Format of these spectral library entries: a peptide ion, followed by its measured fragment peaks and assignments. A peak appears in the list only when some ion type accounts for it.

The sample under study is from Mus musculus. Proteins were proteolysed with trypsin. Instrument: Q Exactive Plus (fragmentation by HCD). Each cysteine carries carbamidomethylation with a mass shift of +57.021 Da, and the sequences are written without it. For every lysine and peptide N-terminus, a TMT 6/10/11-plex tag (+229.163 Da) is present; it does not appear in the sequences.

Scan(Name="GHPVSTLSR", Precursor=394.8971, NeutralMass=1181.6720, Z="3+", mz=[424.249, 563.313, 169.133, 287.191, 175.118, 230.169, 110.071, 662.380, 158.092, 245.123, 212.628, 284.159, 476.281, 259.196, 197.128, 261.154, 262.150, 358.207, 375.234, 112.087, 545.303, 189.086, 759.433, 644.368], intensity=[100, 71, 54, 43, 33, 24, 23, 18, 12, 12, 10, 9, 9, 7, 7, 6, 5, 5, 5, 5, 5, 4, 4, 3], label=["b2", "y5", "PV-CO internal", "b1", "y1", "whole tag", "H immonium", "y6", "y1-NH3", "y2-NH3", "b2++", "PVS internal", "y4", "a1", "PV internal", "b3++", "y2", "y3-NH3", "y3", "R-NH3 immonium", "y5-H2O", "ST internal", "y7", "y6-H2O"])
Confidence: confident, 99%

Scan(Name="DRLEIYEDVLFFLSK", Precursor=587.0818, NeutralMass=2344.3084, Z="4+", mz=[120.081, 632.322, 463.306, 681.856, 738.397, 576.390, 376.274, 1263.637, 230.169, 723.457, 233.164, 574.809, 267.148, 136.075, 372.215, 811.930, 1362.705, 510.288, 1475.794, 623.315, 870.526, 261.158, 295.143, 558.380, 726.399, 839.477, 201.123, 345.196], intensity=[100, 92, 52, 34, 23, 22, 16, 9, 8, 7, 7, 6, 5, 4, 4, 3, 3, 2, 2, 2, 2, 2, 2, 2, 2, 2, 1, 1], label=["F immonium", "b8++", "y2", "b9++", "b10++", "y3", "y1", "b8", "whole tag", "y4", "LF-CO internal", "b7++", "FF-CO internal", "Y immonium", "b4++", "b11++", "b9", "b6++", "b10", "b8-H2O++", "y5", "LF internal", "FF internal", "y3-H2O", "b4-NH3", "b5-NH3", "LS internal", "b1"])
Confidence: confident, 99%

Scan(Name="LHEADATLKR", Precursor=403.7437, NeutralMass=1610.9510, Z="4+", mz=[110.071, 230.169, 343.253, 409.275, 240.659, 480.312, 502.307, 466.789, 175.118, 315.258, 102.055, 305.180, 566.828, 398.212, 452.317, 340.699, 373.756, 399.240, 515.348, 155.081, 187.071, 159.076, 557.823, 323.233, 173.092, 158.092, 628.431], intensity=[100, 83, 73, 51, 39, 37, 35, 34, 33, 30, 28, 26, 24, 14, 10, 8, 7, 7, 7, 7, 6, 6, 6, 5, 5, 5, 5], label=["H immonium", "whole tag", "b1", "y5++", "b2++", "b2", "y7++", "y6++", "y1", "a1", "E immonium", "b3++", "y8++", "b5++", "a2", "b4++", "y4++", "p-H2O++++", "y2-NH3", "AT-H2O internal", "AD internal", "AD-CO internal", "y8-H2O++", "y3++", "AT internal", "y1-NH3", "y3-NH3"])
Confidence: confident, 99%

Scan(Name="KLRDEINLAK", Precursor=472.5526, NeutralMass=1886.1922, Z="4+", mz=[376.274, 447.311, 664.405, 230.169, 443.272, 367.564, 324.550, 542.329, 477.807, 468.296, 550.843, 468.548, 560.394, 655.891, 486.321, 607.384, 598.871, 468.047, 674.439, 480.967, 405.261], intensity=[100, 90, 75, 63, 54, 50, 34, 28, 26, 24, 18, 17, 15, 14, 13, 11, 7, 7, 6, 6, 6], label=["y1", "y2", "b7++", "whole tag", "b7+++", "b5+++", "b4+++", "b5-NH3++", "b4-NH3++", "p-NH3++++", "b5++", "p-NH3++++ M+1", "y3", "b7-NH3++", "b4++", "b6++", "b6-NH3++", "p-H2O++++", "y4", "b8+++", "b6+++"])
Confidence: confident, 98%

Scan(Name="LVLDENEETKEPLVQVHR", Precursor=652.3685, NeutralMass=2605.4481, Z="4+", mz=[230.170, 175.119, 670.432, 442.322, 102.055, 110.071, 343.253, 848.510, 555.406, 799.474, 638.372, 539.302, 718.433, 411.246, 782.951, 183.149, 588.356, 913.516, 226.082, 487.309, 211.144, 245.076, 312.177, 315.259, 295.150, 244.092, 158.092], intensity=[100, 51, 46, 40, 36, 35, 24, 24, 24, 21, 18, 16, 14, 12, 12, 11, 11, 10, 10, 10, 8, 8, 8, 7, 7, 7, 7], label=["whole tag", "y1", "b4", "b2", "E immonium", "H immonium", "b1", "y7", "b3", "b5", "y5", "y4", "y10++", "y3", "y11++", "PL-CO internal", "ETK internal", "b6", "EN-H2O internal", "KE internal", "PL internal", "DE internal", "y2", "a1", "y2-NH3", "EN internal", "y1-NH3"])
Confidence: confident, 99%

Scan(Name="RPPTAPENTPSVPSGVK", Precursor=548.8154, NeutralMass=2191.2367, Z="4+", mz=[619.395, 680.362, 376.274, 716.448, 546.802, 597.325, 358.727, 689.367, 532.364, 489.780, 157.097, 230.169, 167.081, 185.092, 588.320, 386.270, 376.733, 475.343, 242.113, 729.897, 752.459], intensity=[100, 97, 82, 80, 75, 69, 64, 59, 55, 45, 43, 43, 34, 32, 31, 18, 16, 15, 13, 11, 10], label=["y4", "b11-H2O++", "y1", "y5", "b8++", "b9++", "y5++", "b11++", "y3", "b7++", "GV internal", "whole tag", "PS-H2O internal", "PS internal", "b9-H2O++", "b1", "b5++", "y2", "PSG internal", "b12-H2O++", "b5"])
Confidence: confident, 99%